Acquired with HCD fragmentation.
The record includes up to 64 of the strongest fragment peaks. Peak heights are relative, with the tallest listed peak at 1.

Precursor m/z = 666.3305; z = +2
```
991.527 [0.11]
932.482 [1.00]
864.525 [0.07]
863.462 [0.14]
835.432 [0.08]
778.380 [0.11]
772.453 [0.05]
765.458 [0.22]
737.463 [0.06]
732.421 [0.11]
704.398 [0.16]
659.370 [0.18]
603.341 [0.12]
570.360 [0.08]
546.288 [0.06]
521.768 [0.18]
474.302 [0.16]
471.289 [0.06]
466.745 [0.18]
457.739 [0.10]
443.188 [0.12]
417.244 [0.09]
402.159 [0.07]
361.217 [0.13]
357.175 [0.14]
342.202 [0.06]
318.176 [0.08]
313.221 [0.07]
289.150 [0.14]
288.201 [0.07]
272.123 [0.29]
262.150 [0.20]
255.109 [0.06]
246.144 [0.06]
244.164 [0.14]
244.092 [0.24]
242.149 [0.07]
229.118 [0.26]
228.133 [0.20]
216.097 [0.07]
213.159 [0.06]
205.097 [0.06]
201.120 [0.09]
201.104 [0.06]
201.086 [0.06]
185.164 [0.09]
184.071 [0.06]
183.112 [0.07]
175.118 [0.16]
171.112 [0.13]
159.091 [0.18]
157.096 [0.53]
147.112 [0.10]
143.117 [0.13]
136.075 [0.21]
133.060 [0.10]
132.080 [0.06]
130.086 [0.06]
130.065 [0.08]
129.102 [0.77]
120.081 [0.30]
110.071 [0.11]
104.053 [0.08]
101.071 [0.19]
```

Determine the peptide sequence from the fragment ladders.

A precursor at m/z 666.3305 with charge 2+ means a neutral mass of 1330.646 Da.

y series, reading in from the C-terminus, initial value water plus a proton (19.018):
y1 175.118: +156.100 = R
y2 262.150: +87.032 = S
y3 361.217: +99.067 = V
y4 474.302: +113.085 = L/I
y5 603.341: +129.039 = E
y6 704.398: +101.057 = T
y7 835.432: +131.034 = M
y8 932.482: +97.050 = P
The last y ion falls 399.17 short of MH+, which corresponds to a gap that this step does not resolve

b series, reading in from the N-terminus, initial value a proton (1.007):
b(n) 157.096: +156.089 = a gap consistent with R, or G + V
b(n) 272.123: +115.027 = D

Between the cleavages of b 272.123 and y 932.482, by the precursor mass: 128.06 = Q

These steps get as far as [156.089]DQPMTELVSR, leaving the gaps open. L = Leu or Ile.

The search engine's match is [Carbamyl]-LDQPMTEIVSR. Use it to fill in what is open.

[Carbamyl]-L accounts for the 156.089 gap (calc. 156.090).
Calculated mass 1330.655 Da; observed 1330.646 Da.

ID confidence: 0.99
Identified fragments: Imm-Q (101.071) | Imm-M (104.053) | a1 (129.102) | b1 (157.096) | y1 (175.118) | internal-IV-CO (185.164) | internal-IV (213.159) | internal-DQ-CO (216.097) | internal-DQ (244.092) | y2 (262.150) | b2 (272.123) | internal-EIV (342.202) | y3 (361.217) | y8-H2O^2+ (457.739) | y8^2+ (466.745) | y4 (474.302) | y9-H2O^2+ (521.768) | y5 (603.341) | y6 (704.398) | y7 (835.432) | y8 (932.482)